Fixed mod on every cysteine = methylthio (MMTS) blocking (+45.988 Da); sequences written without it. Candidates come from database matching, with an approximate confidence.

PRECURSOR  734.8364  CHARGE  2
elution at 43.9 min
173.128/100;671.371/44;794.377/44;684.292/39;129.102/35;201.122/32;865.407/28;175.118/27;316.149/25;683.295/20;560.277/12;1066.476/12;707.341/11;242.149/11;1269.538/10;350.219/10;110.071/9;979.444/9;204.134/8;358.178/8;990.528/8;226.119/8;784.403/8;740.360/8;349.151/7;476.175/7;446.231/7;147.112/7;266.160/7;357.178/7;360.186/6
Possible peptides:
1) SLDSSNASFNNQGK	99%
PTMs: none | Explained intensity: 59% | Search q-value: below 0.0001 | From protein: Mediator of RNA polymerase II transcription subunit 1 (MED1, Q12321) | Residues: 148-161 | Order taken from the database: S1-L2, N11-Q12
Assignments: y1-H2O = 129.10; y1 = 147.11; a2 = 173.13; b2 = 201.12; y2 = 204.13; b3 = 316.15; SFN internal = 349.15; y4 = 446.23; y5 = 560.28; y6 = 707.34; y7 = 794.38; y8 = 865.41; y9 = 979.44; y10 = 1066.48

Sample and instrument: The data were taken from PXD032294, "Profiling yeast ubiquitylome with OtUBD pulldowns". Source species: Saccharomyces cerevisiae. Experimental condition: material: whole cell lysate, affinity pulldown eluate; medium: YPD; time: mid-exponential phase. The enzyme used for digestion was trypsin. Instrument used: Q Exactive.